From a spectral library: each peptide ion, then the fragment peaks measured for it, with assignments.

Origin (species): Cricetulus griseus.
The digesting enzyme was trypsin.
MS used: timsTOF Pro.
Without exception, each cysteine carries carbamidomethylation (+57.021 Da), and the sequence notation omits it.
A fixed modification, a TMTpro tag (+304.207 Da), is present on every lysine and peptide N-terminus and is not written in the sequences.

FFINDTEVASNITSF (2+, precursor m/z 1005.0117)
120.081 : 0.12 immonium F
141.092 : 0.08
161.092 : 0.09
183.144 : 0.07
187.139 : 0.05
202.084 : 0.10 int(SN)
231.098 : 0.06 int(TE)
253.244 : 0.26
255.252 : 0.35
259.264 : 0.31
261.266 : 0.34
263.274 : 0.41
267.290 : 0.27
313.122 : 0.06
317.187 : 0.10
331.119 : 0.08
341.196 : 0.08
485.249 : 0.05
564.291 : 0.06
671.352 : 0.17
712.435 : 0.08 b3
826.478 : 0.06 b4
941.498 : 0.15 b5
1024.522 : 0.16 b6-H2O
1042.541 : 0.13 b6
1153.580 : 0.45 b7-H2O
1171.589 : 0.37 b7
1197.649 : 0.06
1252.649 : 0.07 b8-H2O
1270.668 : 0.55 b8
1342.697 : 0.10
1410.716 : 0.07 b10-H2O
1428.745 : 0.13 b10
1525.757 : 0.06 b11-NH3
1637.860 : 0.07 b12-H2O
1655.852 : 0.62 b12
1739.869 : 0.12 b13-NH3
1756.922 : 0.09 b13
2007.083 : 0.08
2009.103 : 1.00
Confidence: 99%

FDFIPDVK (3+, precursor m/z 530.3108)
120.082 : 0.49 immonium F
121.087 : 0.04 immonium F+i
136.076 : 0.06
175.123 : 0.02
185.093 : 0.07
203.108 : 0.02
205.102 : 0.04
213.086 : 0.03
237.118 : 0.03
253.244 : 0.86
255.247 : 1.00
257.256 : 0.75
259.263 : 0.65
263.275 : 0.50
265.283 : 0.68
279.153 : 0.03
293.196 : 0.03
305.214 : 0.04 intact tag
309.112 : 0.02
317.187 : 0.02
347.180 : 0.03
373.225 : 0.02 y4-NH3(2+)
434.277 : 0.02
451.318 : 0.12 y1
452.286 : 0.05 b1
489.338 : 0.03
550.391 : 0.07 y2
560.375 : 0.02
566.313 : 0.03
567.308 : 0.55 b2
580.374 : 0.02
652.396 : 0.02
665.414 : 0.08 y3
686.382 : 0.10 a3
688.393 : 0.02
714.376 : 0.14 b3
762.463 : 0.07 y4
789.469 : 0.03
837.525 : 0.02
1092.576 : 0.02
Confidence: 99%

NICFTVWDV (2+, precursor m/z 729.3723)
110.072 : 0.27
117.057 : 0.04
120.082 : 0.44 immonium F
143.096 : 0.06
159.093 : 1.00 immonium W
170.062 : 0.25
173.115 : 0.08
229.117 : 0.04
231.112 : 0.07
235.140 : 0.05
253.237 : 0.42
255.250 : 0.42
257.256 : 0.45
259.227 : 0.81
263.258 : 0.75
265.284 : 0.48
283.124 : 0.11
285.084 : 0.05
311.159 : 0.13
373.204 : 0.09
391.146 : 0.05
401.194 : 0.04
402.165 : 0.06
419.257 : 0.16 b1
504.348 : 0.05 a2
517.366 : 0.05
532.342 : 0.34 b2
601.359 : 0.06
692.369 : 0.39 b3
839.439 : 0.21 b4
896.461 : 0.05
912.503 : 0.06
922.481 : 0.37 b5-H2O
940.485 : 0.51 b5
1021.552 : 0.07 b6-H2O
1039.557 : 0.11 b6
1087.583 : 0.12
1225.592 : 0.05
1428.797 : 0.04
1485.856 : 0.05
Confidence: 99%

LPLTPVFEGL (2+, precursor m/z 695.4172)
120.081 : 1.00 immonium F
136.077 : 0.09
141.070 : 0.06
143.118 : 0.12
169.060 : 0.06
169.135 : 0.58 int(PV-CO)
179.173 : 0.03
183.150 : 0.08
189.125 : 0.06 y2
197.128 : 0.07 int(PV)
205.104 : 0.03
230.171 : 0.04
249.124 : 0.05
251.203 : 0.34
255.249 : 0.41
259.264 : 0.42
261.270 : 0.49
263.261 : 0.68
265.283 : 0.54
277.122 : 0.04
305.212 : 0.08 intact tag
317.157 : 0.03
341.218 : 0.04
344.206 : 0.04
361.231 : 0.03
409.247 : 0.03 int(PLTP)
418.298 : 0.45 b1
473.237 : 0.05 int(PVFE)
600.448 : 0.05
628.434 : 0.39 b3
661.352 : 0.08 y6
685.460 : 0.19
701.484 : 0.04 a4
705.431 : 0.04
711.473 : 0.48 b4-H2O
729.480 : 0.85 b4
779.600 : 0.11
897.611 : 0.04 a6
925.602 : 0.22 b6
1026.672 : 0.06
Confidence: 98%